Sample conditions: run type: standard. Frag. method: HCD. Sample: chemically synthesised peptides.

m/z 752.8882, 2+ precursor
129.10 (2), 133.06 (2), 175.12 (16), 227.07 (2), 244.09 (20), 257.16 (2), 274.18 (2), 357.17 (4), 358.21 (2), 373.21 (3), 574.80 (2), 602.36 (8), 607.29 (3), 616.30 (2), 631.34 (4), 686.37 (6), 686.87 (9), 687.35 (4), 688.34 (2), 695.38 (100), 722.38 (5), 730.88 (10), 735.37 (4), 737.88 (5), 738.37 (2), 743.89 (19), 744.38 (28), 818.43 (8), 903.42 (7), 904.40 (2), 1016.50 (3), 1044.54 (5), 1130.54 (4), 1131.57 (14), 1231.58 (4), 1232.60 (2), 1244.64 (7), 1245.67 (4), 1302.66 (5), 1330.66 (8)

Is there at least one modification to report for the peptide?
No modifications to list.

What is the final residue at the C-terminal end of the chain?
Residue: arginine (R).

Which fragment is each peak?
{"y1 +R": 175.12, "y2 +V": 274.18, "y5 +LNT": 602.36, "y7 +SE": 818.43, "y10^2+ +SSR": 574.80, "y11^2+ +L": 631.34, "y12^2+ +Q": 695.38, "b2 +DQ": 244.09, "b3 +L": 357.17, "b8": 903.42, "b9 +L": 1016.50, "b10 +N": 1130.54, "b11 +T": 1231.58, "b11^2+": 616.30, "b12 +V": 1330.66, "y2-NH3": 257.16, "y3-NH3": 358.21, "y9-NH3": 1044.54, "y10-NH3": 1131.57, "y11-NH3": 1244.64, "y12-H2O^2+": 686.37, "y12-NH3^2+": 686.87, "b2-NH3": 227.07, "b11-H2O^2+": 607.29, "a12": 1302.66, "p-H2O^2+": 743.89, "p-NH3^2+": 744.38}

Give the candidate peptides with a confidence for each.
DQLSSRSELNTVR
Confidence in the match: 0.99

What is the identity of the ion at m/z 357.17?
The peak at m/z 357.17 comes from b3, that is, the first 3 residues (DQL), charge 1+.